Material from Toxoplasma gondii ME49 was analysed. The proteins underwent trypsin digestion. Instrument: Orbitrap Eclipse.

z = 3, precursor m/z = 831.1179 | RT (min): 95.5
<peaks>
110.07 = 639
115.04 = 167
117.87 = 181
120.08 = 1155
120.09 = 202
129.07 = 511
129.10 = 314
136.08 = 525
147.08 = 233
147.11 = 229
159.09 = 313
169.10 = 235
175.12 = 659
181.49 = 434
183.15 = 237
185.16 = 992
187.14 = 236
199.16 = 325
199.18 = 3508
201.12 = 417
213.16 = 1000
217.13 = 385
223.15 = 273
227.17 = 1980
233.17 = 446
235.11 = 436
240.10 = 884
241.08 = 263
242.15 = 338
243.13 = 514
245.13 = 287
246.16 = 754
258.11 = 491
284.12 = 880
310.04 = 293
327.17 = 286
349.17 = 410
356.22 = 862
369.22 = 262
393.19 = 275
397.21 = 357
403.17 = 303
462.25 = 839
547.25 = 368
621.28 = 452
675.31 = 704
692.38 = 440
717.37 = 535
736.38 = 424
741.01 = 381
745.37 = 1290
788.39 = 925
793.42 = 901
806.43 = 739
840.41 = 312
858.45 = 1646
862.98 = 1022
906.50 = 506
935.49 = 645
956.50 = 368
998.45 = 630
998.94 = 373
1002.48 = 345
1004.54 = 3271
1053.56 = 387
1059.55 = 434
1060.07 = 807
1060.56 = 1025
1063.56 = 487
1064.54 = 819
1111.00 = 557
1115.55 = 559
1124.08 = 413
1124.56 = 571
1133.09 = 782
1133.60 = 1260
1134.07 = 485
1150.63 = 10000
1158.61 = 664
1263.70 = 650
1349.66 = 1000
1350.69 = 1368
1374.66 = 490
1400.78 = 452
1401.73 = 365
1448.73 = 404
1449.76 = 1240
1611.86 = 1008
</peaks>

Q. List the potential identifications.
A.
  IIEQPADLPNHIPFLTSGPIYR (confidence 99%)

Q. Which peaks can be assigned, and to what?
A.
110.07  H immonium
120.08  F immonium
136.08  Y immonium
169.10  PA internal
175.12  y1+
199.18  a2+
217.13  PF-CO internal
227.17  b2+
240.10  EQ-H2O internal
243.13  IE internal
245.13  PF internal
258.11  EQ internal
284.12  PAD internal
356.22  b3+
397.21  PADL internal
462.25  LPNH internal
692.38  y6+
793.42  y7+
806.43  y14++
862.98  y15++
906.50  y8+
935.49  b17-NH3++
1004.54  y18++
1059.55  y19-H2O++
1060.07  y19-NH3++
1124.08  y20-H2O++
1124.56  y20-NH3++
1133.09  y20++
1133.60  y10-NH3+
1150.63  y10+
1263.70  y11+
1400.78  y12+
1611.86  y14+